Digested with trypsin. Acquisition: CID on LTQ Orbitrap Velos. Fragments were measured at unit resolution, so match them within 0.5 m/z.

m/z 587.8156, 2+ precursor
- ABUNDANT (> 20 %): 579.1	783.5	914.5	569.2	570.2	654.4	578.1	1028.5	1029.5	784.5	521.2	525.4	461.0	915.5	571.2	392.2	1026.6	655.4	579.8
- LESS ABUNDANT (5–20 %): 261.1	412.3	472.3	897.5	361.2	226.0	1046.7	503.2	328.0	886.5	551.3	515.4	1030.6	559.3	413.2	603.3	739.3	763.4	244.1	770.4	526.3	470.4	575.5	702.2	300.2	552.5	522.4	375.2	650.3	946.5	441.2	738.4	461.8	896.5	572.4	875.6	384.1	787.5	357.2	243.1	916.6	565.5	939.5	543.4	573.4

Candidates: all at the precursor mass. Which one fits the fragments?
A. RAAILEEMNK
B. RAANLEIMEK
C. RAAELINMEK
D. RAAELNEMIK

A

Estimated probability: 99%
Assignments:
243.1 y2-H2O
261.1 y2
375.2 y3-NH3
384.1 a4
392.2 y3
412.3 b4
521.2 y4
522.4 y4 iso1
525.4 b5
526.3 b5 iso1
579.1 parent-H2O++
650.3 y5
654.4 b6
655.4 b6 iso1
763.4 y6
783.5 b7
784.5 b7 iso1
886.5 a8
896.5 b8-H2O
897.5 b8-NH3
914.5 b8
915.5 b8 iso1
1028.5 b9